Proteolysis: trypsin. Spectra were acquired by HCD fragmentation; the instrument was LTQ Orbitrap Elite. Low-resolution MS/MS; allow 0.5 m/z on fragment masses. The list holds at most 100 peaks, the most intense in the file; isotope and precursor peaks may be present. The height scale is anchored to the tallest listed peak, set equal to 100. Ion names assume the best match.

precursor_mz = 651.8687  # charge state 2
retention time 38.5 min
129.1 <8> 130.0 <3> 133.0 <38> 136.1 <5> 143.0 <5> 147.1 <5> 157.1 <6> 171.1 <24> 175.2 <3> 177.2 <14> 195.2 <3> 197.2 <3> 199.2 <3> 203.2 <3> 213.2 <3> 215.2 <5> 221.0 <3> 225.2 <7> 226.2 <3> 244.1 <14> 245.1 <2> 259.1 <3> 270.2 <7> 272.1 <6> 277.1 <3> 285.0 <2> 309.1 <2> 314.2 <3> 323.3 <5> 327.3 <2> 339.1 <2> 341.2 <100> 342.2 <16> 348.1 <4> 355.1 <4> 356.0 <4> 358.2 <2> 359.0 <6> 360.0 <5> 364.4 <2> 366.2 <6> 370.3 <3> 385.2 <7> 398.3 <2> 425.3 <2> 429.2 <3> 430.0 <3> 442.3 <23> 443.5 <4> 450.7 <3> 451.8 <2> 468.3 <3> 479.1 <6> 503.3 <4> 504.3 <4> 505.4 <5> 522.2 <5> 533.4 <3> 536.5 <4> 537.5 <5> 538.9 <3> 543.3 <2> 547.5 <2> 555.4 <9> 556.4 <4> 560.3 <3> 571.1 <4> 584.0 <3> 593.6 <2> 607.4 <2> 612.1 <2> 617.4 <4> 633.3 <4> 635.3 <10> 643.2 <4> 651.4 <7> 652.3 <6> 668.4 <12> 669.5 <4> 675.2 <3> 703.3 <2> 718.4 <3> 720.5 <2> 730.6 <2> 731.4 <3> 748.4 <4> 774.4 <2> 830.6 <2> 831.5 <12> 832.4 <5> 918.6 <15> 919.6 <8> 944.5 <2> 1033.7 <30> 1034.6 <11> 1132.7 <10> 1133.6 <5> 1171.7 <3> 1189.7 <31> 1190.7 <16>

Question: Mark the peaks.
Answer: y1 +K 147.1, y2 +P 244.1, y3 +P 341.2, y4 +T 442.3, y5 +I 555.4, y6 +I 668.4, y7 +Y 831.5, y8 +S 918.6, y9 +D 1033.7, y10 +V 1132.7, y11 +G 1189.7, b2 +IG 171.1, b3 +V 270.2, b4 +D 385.2, b6 +SY 635.3, b7 +I 748.4, y1-18 129.1, y3-18 323.3, y4-17 425.3, y11-18 1171.7, b9-18 944.5, a2 143.0, imm. Y 136.1, y5 isotope 556.4, y6 isotope 669.5, y7 isotope 832.4, y8 isotope 919.6, y9 isotope 1034.6, y10 isotope 1133.6, y11 isotope 1190.7

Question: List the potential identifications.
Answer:
#1 IGVDSYIITPPK, 0.99

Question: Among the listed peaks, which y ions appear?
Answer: y1, y2, y3, y4, y5, y6, y7, y8, y9, y10 and y11.

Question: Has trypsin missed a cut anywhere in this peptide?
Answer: Count: 0.